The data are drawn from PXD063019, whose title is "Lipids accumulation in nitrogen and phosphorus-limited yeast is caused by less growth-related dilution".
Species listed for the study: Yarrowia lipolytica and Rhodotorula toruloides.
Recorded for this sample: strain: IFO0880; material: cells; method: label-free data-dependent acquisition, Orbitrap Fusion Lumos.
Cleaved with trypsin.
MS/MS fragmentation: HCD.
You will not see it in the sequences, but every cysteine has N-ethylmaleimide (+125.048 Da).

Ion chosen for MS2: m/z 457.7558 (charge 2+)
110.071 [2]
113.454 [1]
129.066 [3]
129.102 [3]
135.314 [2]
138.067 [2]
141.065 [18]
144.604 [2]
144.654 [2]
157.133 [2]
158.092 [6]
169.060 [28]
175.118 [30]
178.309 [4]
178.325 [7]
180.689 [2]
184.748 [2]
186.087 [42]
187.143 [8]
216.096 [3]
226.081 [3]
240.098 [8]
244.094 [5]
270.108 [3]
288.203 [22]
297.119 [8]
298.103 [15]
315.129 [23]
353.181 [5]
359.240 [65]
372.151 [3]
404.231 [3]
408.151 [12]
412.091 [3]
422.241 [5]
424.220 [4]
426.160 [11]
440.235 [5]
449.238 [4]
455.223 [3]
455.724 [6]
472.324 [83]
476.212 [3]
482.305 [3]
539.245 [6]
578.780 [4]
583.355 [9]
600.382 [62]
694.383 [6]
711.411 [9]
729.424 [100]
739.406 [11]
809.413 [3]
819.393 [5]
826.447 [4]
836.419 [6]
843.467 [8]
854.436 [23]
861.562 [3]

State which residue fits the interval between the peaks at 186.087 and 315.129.
The match is glutamate (E): gap 129.042, residue mass 129.043.

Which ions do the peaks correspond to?
| m/z | ion |
|---|---|
| 729.424 | y6 |
| 472.324 | y4 |
| 359.240 | y3 |
| 600.382 | y5 |
| 186.087 | b2 |
| 175.118 | y1 |
| 169.060 | b2-NH3 |
| 315.129 | b3 |
| 288.203 | y2 |
| 298.103 | b3-NH3 |
| 426.160 | b4-NH3 |
| 711.411 | y6-H2O |
| 583.355 | y5-NH3 |
| 297.119 | b3-H2O |
| 843.467 | y7 |
| 158.092 | a2 |
| 539.245 | b5-NH3 |
| 422.241 | y7++ |
| 244.094 | NE internal |
| 826.447 | y7-NH3 |
| 449.238 | precursor-NH3++ |
| 216.096 | NE-CO internal |
| 226.081 | NE-H2O internal |
| 372.151 | NEQ internal |

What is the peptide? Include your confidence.
  ANEQLAIR	99%

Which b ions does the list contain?
b2 and b3.

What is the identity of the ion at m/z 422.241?
The peak at m/z 422.241 is the ion y7++, which here means the last 7 residues (NEQLAIR), charge 2+.

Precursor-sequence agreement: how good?
The deviation from the calculated m/z of 457.7563 is -1.2 ppm.